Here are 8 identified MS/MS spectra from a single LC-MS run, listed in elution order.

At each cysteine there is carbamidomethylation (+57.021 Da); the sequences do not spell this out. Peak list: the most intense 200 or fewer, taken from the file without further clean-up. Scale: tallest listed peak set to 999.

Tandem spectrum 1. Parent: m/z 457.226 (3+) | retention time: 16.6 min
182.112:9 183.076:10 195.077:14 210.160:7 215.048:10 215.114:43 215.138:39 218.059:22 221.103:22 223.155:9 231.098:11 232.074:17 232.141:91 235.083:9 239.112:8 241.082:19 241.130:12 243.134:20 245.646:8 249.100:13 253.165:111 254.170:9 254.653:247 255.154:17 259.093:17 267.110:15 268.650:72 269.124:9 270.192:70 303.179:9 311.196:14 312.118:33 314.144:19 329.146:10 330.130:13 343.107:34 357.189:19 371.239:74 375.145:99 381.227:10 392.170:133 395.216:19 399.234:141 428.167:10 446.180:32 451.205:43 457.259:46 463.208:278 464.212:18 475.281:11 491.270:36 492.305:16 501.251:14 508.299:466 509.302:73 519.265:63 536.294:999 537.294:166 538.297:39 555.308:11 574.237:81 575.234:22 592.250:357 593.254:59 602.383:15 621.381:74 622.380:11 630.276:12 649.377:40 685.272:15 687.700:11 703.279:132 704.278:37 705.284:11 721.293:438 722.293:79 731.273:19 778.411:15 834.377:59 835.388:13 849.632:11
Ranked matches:
#1 LREHIEEACGR (prob. 99%)
Fragment assignments:
536.294: b4
508.299: a4
721.293: y6
592.250: y5
463.208: y4
537.294: b4 iso1
399.234: b3
392.170: y3
703.279: y6-H2O
253.165: b2-NH3
375.145: y3-NH3
232.141: y2
574.237: y5-H2O
722.293: y6 iso1
621.381: a5
371.239: a3
509.302: a4 iso1
268.650: b4^2+
270.192: b2
519.265: b4-NH3
593.254: y5 iso1
834.377: y7
215.114: y2-NH3
649.377: b5
538.297: b4 iso2
215.138: internal IE-CO
704.278: y6-H2O iso1
312.118: internal EEA-H2O
446.180: y4-NH3
218.059: internal CG
243.134: internal IE
241.082: internal EE-H2O
464.212: y4 iso1
232.074: internal AC
259.093: internal EE
267.110: internal EH
249.100: internal EH-H2O
835.388: y7 iso1
330.130: internal EEA
705.284: y6-H2O iso2
231.098: internal EE-CO
622.380: a5 iso1
381.227: b3-H2O
254.170: b2-NH3 iso1
239.112: internal EH-CO

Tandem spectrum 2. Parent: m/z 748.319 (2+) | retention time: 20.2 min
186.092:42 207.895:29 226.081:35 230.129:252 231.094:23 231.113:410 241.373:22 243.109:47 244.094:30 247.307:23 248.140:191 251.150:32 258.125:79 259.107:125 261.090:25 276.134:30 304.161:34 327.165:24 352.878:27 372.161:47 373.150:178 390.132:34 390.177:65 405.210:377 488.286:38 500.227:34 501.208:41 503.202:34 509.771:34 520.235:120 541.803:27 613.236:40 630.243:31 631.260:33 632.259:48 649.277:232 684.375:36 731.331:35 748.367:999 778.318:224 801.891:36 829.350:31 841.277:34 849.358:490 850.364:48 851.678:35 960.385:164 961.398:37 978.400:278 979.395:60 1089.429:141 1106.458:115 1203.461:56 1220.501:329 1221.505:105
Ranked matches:
#1 QFNQEAEEDTER (prob. 99%)
Fragment assignments:
849.358: y7
405.210: y3
1220.501: y10
978.400: y8
649.277: y5
778.318: y6
248.140: a2
373.150: b3-NH3
960.385: y8-H2O
1089.429: y9-NH3
259.107: b2-NH3
520.235: y4
1106.458: y9
1221.505: y10 iso1
258.125: b2-H2O
390.177: b3
979.395: y8 iso1
850.364: y7 iso1
243.109: internal NQ
501.208: b4-NH3
500.227: b4-H2O
304.161: y2
829.350: b7-H2O
276.134: b2

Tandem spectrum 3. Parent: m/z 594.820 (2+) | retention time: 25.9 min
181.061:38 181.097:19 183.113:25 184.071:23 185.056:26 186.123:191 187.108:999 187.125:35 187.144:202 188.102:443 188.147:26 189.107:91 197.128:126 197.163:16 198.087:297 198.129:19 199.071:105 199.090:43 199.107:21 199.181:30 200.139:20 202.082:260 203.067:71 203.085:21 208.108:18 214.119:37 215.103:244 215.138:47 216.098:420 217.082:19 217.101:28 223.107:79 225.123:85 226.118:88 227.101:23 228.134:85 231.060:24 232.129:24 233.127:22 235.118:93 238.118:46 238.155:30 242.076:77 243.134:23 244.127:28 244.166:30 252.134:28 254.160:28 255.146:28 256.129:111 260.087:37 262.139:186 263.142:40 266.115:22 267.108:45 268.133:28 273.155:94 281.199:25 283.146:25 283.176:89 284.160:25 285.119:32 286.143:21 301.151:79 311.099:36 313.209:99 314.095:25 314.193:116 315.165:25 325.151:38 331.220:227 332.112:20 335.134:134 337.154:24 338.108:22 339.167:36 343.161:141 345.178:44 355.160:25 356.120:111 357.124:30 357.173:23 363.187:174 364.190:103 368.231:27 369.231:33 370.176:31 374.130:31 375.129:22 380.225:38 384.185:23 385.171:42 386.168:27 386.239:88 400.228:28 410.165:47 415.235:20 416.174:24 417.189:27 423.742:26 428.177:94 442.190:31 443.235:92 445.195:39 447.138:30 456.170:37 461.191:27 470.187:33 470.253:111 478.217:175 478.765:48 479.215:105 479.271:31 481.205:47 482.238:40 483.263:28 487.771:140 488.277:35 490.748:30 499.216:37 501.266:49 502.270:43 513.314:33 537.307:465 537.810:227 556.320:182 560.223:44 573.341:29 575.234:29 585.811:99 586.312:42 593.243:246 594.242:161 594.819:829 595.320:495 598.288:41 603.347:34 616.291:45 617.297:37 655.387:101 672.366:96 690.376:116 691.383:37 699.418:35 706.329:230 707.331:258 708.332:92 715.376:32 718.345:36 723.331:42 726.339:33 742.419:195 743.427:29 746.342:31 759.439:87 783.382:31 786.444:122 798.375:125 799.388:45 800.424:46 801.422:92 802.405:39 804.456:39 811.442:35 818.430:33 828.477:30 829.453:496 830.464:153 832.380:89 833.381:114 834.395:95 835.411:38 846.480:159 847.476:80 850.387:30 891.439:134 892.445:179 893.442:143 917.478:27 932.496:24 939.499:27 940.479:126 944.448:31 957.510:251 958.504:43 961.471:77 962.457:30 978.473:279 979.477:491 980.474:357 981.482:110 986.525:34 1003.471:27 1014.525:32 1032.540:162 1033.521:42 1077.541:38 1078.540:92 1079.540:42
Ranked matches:
#1 DVQSSVLERR (prob. 99%)
Fragment assignments:
187.108: a2
594.819: precursor^2+
829.453: y7-NH3
595.320: precursor^2+ iso1
537.307: y9^2+
957.510: y8-NH3
215.103: b2
331.220: y2
537.810: y9^2+ iso1
742.419: y6-NH3
556.320: y4-NH3
846.480: y7
830.464: y7-NH3 iso1
343.161: b3
487.771: y8^2+
314.193: y2-NH3
655.387: y5-NH3
585.811: precursor-H2O^2+
313.209: y2-H2O
443.235: y3-NH3
759.439: y6
847.476: y7 iso1
478.765: y8-H2O^2+
616.291: b6
586.312: precursor-H2O^2+ iso1
598.288: b6-H2O
325.151: b3-H2O
380.225: y6^2+
499.216: b5-H2O
617.297: b6 iso1
488.277: y8^2+ iso1
986.525: a9
1014.525: b9
479.271: y8-H2O^2+ iso1
828.477: y7-H2O
573.341: y4
743.427: y6-NH3 iso1
423.742: y7^2+
315.165: a3
Likely also present: NTLGDSNVSGKLDDTDK (3+), giving b2 216.098, y2 262.139, y3 363.187, y4 478.217, y5 593.243, y6 706.329, y8 891.439, y9 978.473, y10 1077.541

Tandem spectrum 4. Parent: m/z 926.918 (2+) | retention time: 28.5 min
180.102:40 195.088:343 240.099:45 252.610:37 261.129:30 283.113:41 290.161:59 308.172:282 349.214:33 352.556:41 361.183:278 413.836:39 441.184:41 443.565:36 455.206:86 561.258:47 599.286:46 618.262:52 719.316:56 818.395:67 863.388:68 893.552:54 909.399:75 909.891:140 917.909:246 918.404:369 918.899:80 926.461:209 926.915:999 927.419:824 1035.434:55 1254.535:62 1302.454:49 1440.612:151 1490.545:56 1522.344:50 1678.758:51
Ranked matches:
#1 QQRGECFEVSAAEGER (prob. 90%)
Fragment assignments:
926.915: precursor^2+
927.419: precursor^2+ iso1
918.404: precursor-NH3^2+
361.183: y3
917.909: precursor-H2O^2+
1440.612: y13
918.899: precursor-NH3^2+ iso1
818.395: y8
1254.535: y11
719.316: y7
1035.434: b8
561.258: y5
599.286: b5
240.099: b2-NH3

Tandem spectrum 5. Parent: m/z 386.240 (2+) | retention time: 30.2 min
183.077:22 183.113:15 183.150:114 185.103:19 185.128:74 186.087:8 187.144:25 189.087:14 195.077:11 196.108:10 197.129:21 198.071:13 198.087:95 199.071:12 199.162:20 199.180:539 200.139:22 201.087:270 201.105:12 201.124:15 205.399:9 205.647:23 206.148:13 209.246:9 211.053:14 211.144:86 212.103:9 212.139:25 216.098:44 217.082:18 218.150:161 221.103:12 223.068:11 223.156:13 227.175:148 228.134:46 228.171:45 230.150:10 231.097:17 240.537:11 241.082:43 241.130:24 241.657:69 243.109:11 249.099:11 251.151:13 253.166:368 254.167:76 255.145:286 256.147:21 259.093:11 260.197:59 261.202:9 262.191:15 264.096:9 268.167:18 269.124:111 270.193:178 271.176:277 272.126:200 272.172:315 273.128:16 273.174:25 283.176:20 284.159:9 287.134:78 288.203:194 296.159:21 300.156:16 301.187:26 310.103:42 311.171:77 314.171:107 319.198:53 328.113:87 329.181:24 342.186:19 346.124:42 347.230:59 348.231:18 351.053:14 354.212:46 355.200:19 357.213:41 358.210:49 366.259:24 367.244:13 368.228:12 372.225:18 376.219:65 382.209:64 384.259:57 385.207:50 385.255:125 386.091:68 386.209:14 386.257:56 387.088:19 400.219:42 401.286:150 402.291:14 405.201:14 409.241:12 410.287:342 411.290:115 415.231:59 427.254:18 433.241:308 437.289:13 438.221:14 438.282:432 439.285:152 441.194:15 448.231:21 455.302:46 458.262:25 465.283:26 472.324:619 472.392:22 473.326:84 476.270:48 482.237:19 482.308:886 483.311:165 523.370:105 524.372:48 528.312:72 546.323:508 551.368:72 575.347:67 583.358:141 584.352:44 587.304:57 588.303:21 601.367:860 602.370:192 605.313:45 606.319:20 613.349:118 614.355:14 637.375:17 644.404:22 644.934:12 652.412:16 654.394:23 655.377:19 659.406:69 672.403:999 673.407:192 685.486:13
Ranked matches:
#1 VAEAILR (prob. 98%)
Fragment assignments:
672.403: y6
601.367: y5
472.324: y4
271.176: y2-NH3
272.126: internal AEA
288.203: y2
602.370: y5 iso1
673.407: y6 iso1
270.193: y2-H2O
401.286: y3
583.358: y5-H2O
314.171: internal EAI
473.326: y4 iso1
384.259: y3-NH3
385.207: internal AEAI
455.302: y4-NH3
301.187: y5^2+
654.394: y6-H2O
296.159: internal EAI-H2O
655.377: y6-NH3
427.254: internal EAIL
300.156: b3
273.128: internal AEA iso1
386.209: internal AEAI iso1
402.291: y3 iso1

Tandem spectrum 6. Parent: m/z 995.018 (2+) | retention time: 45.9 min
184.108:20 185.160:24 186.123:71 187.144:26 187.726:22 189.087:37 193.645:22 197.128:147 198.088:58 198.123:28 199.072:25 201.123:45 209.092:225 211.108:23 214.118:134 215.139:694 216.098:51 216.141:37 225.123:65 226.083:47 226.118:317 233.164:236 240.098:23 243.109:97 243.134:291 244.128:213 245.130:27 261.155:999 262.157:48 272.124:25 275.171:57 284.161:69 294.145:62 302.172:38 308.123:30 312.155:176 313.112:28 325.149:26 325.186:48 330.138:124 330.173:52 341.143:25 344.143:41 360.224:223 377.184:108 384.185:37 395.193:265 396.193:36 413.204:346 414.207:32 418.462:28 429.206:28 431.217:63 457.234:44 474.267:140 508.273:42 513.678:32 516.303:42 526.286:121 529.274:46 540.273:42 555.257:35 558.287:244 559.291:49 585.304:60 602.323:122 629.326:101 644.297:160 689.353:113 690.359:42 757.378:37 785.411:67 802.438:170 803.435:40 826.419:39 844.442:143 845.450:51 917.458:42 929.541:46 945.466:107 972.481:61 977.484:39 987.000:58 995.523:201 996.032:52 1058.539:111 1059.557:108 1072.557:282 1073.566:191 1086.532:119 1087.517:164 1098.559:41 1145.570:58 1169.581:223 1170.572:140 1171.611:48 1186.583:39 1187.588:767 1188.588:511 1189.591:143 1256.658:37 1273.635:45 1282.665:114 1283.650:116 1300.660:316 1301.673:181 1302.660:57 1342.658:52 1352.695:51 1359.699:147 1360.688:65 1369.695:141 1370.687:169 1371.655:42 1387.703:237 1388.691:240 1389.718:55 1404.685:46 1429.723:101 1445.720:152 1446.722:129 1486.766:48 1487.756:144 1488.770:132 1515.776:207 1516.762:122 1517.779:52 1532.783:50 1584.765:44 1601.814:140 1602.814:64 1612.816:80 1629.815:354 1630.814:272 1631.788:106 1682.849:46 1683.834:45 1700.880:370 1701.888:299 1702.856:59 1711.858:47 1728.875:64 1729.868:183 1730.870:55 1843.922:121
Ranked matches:
#1 ELSTISGRLDDLSQNVNK (prob. 99%)
Fragment assignments:
261.155: y2
1187.588: b11
215.139: a2
1188.588: b11 iso1
1700.880: a16
1629.815: b15
413.204: b4-H2O
1300.660: b12
1701.888: a16 iso1
243.134: b2
1072.557: b10
1630.814: b15 iso1
1387.703: b13
1169.581: b11-H2O
360.224: y3
244.128: y2-NH3
1515.776: b14
1073.566: b10 iso1
1729.868: y16-NH3
1301.673: b12 iso1
312.155: b3-H2O
802.438: y7
1370.687: b13-NH3
1445.720: y13
1359.699: a13
1189.591: b11 iso2
844.442: b8
1369.695: b13-H2O
1601.814: a15
474.267: y4
214.118: internal NV
1446.722: y13 iso1
330.138: internal SQN
602.323: y5
526.286: b5-H2O
1283.650: b12-NH3
1282.665: b12-H2O
689.353: y6
243.109: internal QN
186.123: internal NV-CO
785.411: y7-NH3
225.123: b2-H2O
1602.814: a15 iso1
1728.875: b16
431.217: b4
585.304: y5-NH3
198.088: internal SQ-H2O
1145.570: y10
1730.870: y16-NH3 iso1
216.098: internal SQ
845.450: b8 iso1
262.157: y2 iso1
1711.858: b16-NH3
201.123: internal LS
457.234: y4-NH3
917.458: y8
690.359: y6 iso1
344.143: internal LDD
803.435: y7 iso1
302.172: a3
216.141: a2 iso1
189.087: internal ST
414.207: b4-H2O iso1
429.206: internal SQNV
245.130: y2-NH3 iso1

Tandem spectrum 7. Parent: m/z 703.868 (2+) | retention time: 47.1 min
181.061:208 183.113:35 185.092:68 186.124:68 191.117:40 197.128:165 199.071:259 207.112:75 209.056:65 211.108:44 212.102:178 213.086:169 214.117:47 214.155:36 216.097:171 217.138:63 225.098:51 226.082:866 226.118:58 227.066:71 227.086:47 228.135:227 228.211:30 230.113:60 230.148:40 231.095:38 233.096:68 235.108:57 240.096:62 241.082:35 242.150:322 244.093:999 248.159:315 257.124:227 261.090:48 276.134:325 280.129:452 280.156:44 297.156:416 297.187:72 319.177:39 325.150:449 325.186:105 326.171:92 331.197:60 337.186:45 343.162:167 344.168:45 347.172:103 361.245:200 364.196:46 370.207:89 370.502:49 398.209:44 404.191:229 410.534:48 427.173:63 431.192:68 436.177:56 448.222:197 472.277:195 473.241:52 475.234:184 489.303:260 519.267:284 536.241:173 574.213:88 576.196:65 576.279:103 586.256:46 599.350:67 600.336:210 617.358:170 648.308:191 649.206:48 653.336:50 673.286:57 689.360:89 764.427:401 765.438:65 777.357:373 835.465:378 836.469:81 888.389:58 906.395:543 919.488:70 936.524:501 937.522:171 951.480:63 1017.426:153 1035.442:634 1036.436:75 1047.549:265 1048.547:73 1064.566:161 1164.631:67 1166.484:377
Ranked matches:
#1 ENVQTAFQQITK (prob. 99%)
Fragment assignments:
244.093: b2
226.082: b2-H2O
936.524: y8
325.150: b3-H2O
764.427: y6
835.465: y7
248.159: y2
1047.549: y9-NH3
489.303: y4
404.191: internal FQQ
600.336: y5-NH3
361.245: y3
472.277: y4-NH3
216.097: a2
937.522: y8 iso1
617.358: y5
343.162: b3
1064.566: y9
347.172: internal AFQ
370.207: internal QQI
836.469: y7 iso1
1048.547: y9-NH3 iso1
227.066: b2-NH3
919.488: y8-NH3
599.350: y5-H2O
227.086: b2-H2O iso1
344.168: b3 iso1
230.148: y2-H2O

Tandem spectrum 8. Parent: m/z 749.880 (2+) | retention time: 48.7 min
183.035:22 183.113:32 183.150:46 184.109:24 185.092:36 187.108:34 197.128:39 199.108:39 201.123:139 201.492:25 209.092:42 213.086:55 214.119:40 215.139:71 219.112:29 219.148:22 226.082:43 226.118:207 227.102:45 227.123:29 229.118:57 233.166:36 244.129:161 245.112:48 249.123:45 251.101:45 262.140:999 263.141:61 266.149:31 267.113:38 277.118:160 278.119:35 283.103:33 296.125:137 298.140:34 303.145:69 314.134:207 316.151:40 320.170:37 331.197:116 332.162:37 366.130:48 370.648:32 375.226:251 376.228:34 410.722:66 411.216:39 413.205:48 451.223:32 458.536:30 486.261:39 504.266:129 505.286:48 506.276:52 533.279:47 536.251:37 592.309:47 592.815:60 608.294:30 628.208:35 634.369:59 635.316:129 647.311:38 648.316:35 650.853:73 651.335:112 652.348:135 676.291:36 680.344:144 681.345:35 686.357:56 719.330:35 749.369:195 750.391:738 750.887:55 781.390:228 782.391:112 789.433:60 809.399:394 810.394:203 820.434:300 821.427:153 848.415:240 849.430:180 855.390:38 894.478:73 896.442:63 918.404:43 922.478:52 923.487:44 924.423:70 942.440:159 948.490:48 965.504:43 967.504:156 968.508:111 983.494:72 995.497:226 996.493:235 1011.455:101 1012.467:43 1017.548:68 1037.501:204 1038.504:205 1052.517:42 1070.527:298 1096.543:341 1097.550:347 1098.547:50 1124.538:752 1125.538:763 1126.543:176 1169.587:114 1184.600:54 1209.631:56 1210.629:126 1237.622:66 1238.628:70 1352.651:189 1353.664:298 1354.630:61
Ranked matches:
#1 LSDYRNVFELDK (prob. 99%)
Fragment assignments:
262.140: y2
1125.538: b9 iso1
1124.538: b9
1097.550: a9 iso1
1096.543: a9
1353.664: b11 iso1
375.226: y3
996.493: b8 iso1
995.497: b8
1352.651: b11
1126.543: b9 iso2
244.129: y2-H2O
967.504: a8
201.123: b2
635.316: b5
504.266: y4
651.335: y5
968.508: a8 iso1
1238.628: b10 iso1
1237.622: b10
263.141: y2 iso1
592.815: y9^2+ iso1
1209.631: a10
1098.547: a9 iso2
366.130: internal SDY
245.112: y2-NH3
533.279: internal YRNV
592.309: y9^2+
316.151: b3
486.261: y4-H2O
298.140: b3-H2O
376.228: y3 iso1
183.113: b2-H2O

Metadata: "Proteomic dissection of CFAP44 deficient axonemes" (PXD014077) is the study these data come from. Taxon: Leishmania mexicana MHOM/GT/2001/U1103. Experimental condition: strain: MHOM/GT/2001/U1103 Cas9 T7; material: flagellar skeletons (axonemes) of promastigotes; genotype: parental (Cas9 T7); extract: detergent- and salt-insoluble flagellar skeleton fraction. Protease used: trypsin. Instrument: Q Exactive, HCD.